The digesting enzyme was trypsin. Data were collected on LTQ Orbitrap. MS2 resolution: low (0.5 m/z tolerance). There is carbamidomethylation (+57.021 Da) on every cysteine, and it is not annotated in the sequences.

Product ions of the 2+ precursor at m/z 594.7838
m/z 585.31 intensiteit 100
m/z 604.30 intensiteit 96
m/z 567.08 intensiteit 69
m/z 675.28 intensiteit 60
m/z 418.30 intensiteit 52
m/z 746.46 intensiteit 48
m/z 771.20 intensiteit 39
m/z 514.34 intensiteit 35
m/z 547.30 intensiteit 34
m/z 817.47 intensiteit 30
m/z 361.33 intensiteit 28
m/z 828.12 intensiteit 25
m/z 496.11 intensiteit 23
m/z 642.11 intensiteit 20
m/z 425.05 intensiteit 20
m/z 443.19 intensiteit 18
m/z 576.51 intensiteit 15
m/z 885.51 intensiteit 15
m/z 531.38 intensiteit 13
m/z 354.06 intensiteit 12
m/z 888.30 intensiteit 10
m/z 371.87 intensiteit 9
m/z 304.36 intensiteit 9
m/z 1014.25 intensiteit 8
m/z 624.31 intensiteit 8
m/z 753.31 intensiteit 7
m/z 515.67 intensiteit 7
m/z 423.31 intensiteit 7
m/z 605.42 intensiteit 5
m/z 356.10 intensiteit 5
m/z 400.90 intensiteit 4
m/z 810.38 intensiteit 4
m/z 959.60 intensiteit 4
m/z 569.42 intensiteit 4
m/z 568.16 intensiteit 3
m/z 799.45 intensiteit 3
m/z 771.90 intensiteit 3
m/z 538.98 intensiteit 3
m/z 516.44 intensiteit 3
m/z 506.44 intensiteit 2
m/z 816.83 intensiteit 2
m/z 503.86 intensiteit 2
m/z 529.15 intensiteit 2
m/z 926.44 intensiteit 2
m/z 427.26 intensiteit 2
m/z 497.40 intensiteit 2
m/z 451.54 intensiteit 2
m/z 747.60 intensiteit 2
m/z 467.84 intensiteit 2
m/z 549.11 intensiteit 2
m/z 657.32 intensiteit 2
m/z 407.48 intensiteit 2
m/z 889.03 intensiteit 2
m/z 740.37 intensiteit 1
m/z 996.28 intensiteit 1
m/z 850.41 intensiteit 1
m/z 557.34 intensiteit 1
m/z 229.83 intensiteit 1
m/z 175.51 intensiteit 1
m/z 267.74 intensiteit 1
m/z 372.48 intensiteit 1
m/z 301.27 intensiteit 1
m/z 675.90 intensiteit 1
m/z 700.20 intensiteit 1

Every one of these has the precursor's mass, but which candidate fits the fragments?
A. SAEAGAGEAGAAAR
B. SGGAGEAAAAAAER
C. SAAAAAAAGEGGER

Answer: C
In terms of matched b and y ions, the counts are 5 for A, 4 for B and 23 for C.

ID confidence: high, 99%
Annotation: 304.36 y(2) | 354.06 b(5)-H2O | 361.33 y(3) | 418.30 y(4) | 425.05 b(6)-H2O | 443.19 b(6) | 496.11 b(7)-H2O | 514.34 b(7) | 515.67 y(12)++ | 529.15 y(5)-H2O | 547.30 y(5) | 585.31 b(8) | 604.30 y(6) | 605.42 y(6) iso1 | 624.31 b(9)-H2O | 642.11 b(9) | 675.28 y(7) | 746.46 y(8) | 747.60 y(8) iso1 | 753.31 b(10)-H2O | 771.20 b(10) | 799.45 y(9)-H2O | 810.38 b(11)-H2O | 817.47 y(9) | 885.51 b(12) | 888.30 y(10) | 959.60 y(11) | 1014.25 b(13)